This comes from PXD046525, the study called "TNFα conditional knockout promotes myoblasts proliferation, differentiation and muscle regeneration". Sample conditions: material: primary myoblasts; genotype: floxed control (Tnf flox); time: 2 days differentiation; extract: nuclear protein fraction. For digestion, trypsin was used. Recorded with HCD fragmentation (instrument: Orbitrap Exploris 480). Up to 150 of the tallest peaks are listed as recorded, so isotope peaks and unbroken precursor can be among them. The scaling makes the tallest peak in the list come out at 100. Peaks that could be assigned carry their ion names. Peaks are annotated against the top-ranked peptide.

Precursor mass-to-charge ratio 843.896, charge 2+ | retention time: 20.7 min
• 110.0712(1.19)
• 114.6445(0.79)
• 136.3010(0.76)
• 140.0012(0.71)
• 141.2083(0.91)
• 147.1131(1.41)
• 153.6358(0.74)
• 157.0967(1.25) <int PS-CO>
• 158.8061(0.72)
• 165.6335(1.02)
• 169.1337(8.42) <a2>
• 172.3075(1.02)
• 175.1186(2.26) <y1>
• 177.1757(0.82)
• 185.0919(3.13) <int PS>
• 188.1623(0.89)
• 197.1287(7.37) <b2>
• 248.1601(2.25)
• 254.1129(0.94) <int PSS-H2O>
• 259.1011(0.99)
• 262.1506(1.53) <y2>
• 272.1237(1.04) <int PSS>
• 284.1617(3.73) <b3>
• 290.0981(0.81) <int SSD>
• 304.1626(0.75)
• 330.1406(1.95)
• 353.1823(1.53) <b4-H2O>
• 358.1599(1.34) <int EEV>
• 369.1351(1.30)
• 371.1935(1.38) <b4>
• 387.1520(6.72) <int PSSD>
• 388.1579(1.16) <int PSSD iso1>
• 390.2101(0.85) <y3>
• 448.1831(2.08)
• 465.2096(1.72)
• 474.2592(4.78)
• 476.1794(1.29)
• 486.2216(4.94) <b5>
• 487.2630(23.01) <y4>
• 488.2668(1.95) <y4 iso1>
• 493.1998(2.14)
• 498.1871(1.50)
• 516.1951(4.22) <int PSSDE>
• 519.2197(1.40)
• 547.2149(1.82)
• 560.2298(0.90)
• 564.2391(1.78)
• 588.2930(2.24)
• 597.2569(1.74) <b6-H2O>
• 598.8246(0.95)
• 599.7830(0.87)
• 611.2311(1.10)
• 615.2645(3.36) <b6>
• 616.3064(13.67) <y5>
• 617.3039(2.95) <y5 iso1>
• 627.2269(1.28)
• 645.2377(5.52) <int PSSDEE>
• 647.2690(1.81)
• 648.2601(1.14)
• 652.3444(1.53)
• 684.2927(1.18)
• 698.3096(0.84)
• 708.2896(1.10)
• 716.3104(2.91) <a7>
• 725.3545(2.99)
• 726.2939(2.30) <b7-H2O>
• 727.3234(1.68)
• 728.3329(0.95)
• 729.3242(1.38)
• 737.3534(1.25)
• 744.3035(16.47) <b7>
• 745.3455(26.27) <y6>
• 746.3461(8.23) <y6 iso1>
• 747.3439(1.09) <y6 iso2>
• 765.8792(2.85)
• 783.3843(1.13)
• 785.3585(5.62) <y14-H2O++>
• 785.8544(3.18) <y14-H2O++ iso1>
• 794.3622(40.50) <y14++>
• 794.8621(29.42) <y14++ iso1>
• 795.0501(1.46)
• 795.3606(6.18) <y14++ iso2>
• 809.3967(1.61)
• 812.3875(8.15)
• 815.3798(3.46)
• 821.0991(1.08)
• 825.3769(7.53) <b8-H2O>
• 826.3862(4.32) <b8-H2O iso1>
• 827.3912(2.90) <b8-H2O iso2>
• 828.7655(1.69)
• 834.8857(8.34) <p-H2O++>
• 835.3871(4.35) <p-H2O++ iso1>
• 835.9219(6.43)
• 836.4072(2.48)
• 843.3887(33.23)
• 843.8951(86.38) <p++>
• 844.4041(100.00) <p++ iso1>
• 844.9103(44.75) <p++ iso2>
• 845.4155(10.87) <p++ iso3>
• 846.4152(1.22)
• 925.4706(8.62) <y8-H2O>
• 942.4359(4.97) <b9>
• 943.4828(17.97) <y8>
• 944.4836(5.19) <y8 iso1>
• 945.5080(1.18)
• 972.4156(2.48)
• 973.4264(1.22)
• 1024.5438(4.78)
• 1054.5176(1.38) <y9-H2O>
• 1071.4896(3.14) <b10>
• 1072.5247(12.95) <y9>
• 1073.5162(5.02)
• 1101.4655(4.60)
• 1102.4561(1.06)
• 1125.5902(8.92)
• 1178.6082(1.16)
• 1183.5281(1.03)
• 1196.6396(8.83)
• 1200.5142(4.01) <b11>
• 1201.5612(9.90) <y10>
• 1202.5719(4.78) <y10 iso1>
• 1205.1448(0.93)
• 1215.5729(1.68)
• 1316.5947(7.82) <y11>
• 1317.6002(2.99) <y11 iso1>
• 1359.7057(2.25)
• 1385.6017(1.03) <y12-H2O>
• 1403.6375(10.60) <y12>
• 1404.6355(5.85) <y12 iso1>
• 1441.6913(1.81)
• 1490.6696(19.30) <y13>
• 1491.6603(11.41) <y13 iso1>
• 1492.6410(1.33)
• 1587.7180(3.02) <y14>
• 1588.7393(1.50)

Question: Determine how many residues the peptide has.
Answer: It contains 15 residues.

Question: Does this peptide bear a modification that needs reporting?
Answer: No.

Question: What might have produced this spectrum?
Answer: VPSSDEEVVEEPQSR 99%

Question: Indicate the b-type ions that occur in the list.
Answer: b2, b3, b4, b5, b6, b7, b9, b10 and b11.

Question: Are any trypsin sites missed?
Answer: No, none.

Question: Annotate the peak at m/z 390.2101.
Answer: It is y3 at m/z 390.2101: the last 3 residues (QSR), charge 1+.

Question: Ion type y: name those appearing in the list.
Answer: y1, y2, y3, y4, y5, y6, y8, y9, y10, y11, y12, y13 and y14.